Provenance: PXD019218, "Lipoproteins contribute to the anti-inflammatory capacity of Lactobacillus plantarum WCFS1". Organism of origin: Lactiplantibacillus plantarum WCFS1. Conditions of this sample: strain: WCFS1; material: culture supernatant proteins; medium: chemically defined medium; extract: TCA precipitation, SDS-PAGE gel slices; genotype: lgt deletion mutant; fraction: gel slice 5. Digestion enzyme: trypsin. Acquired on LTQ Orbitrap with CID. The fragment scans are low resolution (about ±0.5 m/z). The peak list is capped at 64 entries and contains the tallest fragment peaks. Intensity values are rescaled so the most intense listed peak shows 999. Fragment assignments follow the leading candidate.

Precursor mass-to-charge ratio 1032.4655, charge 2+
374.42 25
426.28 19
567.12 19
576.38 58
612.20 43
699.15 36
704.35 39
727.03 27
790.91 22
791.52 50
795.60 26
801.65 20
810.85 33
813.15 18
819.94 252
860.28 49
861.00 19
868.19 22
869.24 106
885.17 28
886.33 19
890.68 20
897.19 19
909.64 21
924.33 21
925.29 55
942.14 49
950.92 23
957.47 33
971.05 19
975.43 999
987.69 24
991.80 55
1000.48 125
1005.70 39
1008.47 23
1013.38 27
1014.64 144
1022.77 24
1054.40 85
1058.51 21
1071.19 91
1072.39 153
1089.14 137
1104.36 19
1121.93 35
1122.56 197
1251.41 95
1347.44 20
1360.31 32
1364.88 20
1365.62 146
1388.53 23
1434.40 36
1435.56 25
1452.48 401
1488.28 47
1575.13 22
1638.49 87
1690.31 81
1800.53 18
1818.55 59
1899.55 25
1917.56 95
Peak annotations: 975.43 -> y10, 1452.48 -> y14, 819.94 -> y15^2+, 1122.56 -> y11, 1072.39 -> b8-17, 1365.62 -> y13, 1089.14 -> b8, 869.24 -> y16^2+, 1251.41 -> y12, 1917.56 -> b17, 1071.19 -> b8-18, 1638.49 -> y15, 1690.31 -> b14, 1818.55 -> b16, 576.38 -> y6, 925.29 -> b7-17, 942.14 -> b7, 1488.28 -> b12, 612.20 -> b4, 704.35 -> y7, 1434.40 -> y14-18, 699.15 -> b5, 810.85 -> y15-18^2+, 957.47 -> y10-18, 1360.31 -> b11, 1899.55 -> b17-18, 950.92 -> y17^2+, 924.33 -> b7-18, 1347.44 -> y13-18, 1104.36 -> y11-18, 1800.53 -> b16-18, 813.15 -> b6
Plausible peptides:
1. YYVWSNEM(+15.99)PSSQSDGAVK	confident
Modified residues: oxidation on M8; Chemical formula: C90H130N22O32S; Bonds covered: 13 of 17; Observed mass: 2062.916 Da; Residues the ladder does not order: P9-S11, S13-D14, G15-A16